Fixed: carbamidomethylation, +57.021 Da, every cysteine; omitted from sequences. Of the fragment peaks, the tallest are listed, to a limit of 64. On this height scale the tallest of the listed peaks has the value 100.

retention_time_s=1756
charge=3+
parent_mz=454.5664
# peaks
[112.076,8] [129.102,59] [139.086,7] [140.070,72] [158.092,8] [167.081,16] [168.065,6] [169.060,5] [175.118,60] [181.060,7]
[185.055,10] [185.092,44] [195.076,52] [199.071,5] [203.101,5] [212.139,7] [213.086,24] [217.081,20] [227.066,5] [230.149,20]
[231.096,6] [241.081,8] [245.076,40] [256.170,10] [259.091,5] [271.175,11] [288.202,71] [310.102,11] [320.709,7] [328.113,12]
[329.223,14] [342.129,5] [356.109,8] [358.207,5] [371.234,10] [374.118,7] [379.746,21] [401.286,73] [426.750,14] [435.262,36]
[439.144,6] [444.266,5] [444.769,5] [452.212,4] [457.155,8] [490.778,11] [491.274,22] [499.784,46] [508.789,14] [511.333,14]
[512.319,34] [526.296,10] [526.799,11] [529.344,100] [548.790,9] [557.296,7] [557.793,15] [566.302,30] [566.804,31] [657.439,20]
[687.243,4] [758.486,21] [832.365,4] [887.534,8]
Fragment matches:
175.118,y1
288.202,y2
401.286,y3
529.344,y4
657.439,y5
329.223,y5^2
758.486,y6
379.746,y6^2
887.534,y7
444.266,y7^2
508.789,y8^2
566.302,y9^2
231.096,b2
158.092,y1-NH3
271.175,y2-NH3
511.333,y4-H2O
512.319,y4-NH3
320.709,y5-NH3^2
371.234,y6-NH3^2
435.262,y7-H2O^2
499.784,y8-H2O^2
557.296,y9-H2O^2
557.793,y9-NH3^2
213.086,b2-H2O
328.113,b3-H2O
457.155,b4-H2O
687.243,b6-H2O
203.101,a2
199.071,internal TD-H2O
212.139,internal TK-H2O
217.081,internal TD
227.066,internal DE-H2O
230.149,internal TK
241.081,internal EE-H2O
245.076,internal DE
259.091,internal EE
356.109,internal DEE-H2O
358.207,internal TKQ
374.118,internal DEE
444.769,y7^2+i
566.804,y9^2+i
Ranking:
* ETDEETKQILR (almost certain)
Modifications: none; Monoisotopic mass: 1360.6834 Da; Explained intensity: 68%; Cleavages seen: 9 of 10; From protein: DNA-directed RNA polymerase III subunit RPC4 (POLR3D, P05423); Species: Homo sapiens; Measured neutral mass: 1360.677 Da; Order taken from the database: E1-T2

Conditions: The sample is from Homo sapiens. Peptides were generated by digestion with trypsin. Peptides were fragmented with HCD.